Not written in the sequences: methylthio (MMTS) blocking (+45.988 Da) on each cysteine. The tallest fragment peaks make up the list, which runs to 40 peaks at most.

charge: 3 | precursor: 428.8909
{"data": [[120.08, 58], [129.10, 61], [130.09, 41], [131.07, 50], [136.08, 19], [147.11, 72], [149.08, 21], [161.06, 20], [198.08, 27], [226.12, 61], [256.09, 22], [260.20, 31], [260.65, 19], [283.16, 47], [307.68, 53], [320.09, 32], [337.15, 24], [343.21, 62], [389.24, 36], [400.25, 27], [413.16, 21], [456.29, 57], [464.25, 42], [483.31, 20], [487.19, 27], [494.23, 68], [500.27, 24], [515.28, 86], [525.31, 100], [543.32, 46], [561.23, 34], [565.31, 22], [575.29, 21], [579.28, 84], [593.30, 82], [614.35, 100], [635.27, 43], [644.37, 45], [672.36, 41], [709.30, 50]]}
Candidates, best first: {"LGHGEVLDGM(ox)IK": "very high"}
Modifications: oxidation on M10
Chemical formula: C55H93N15O18S
Calculated mass: 1283.6544 Da
Precursor mass error: -2.7 ppm
Explained intensity: 37%
Cleavages seen: 6 of 11
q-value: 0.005
Matched peaks: 129.10 [y1-H2O], 130.09 [y1-NH3], 147.11 [y1], 260.20 [y2], 320.09 [int DGM(ox)], 400.25 [y4-CH4SO], 464.25 [y4], 494.23 [b5], 515.28 [y5-CH4SO], 565.31 [a6], 575.29 [b6-H2O], 579.28 [y5], 593.30 [b6]

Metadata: The material is from Marchantia polymorpha. Digestion protease: trypsin. Precursors were fragmented using HCD; instrument: Orbitrap Exploris 480.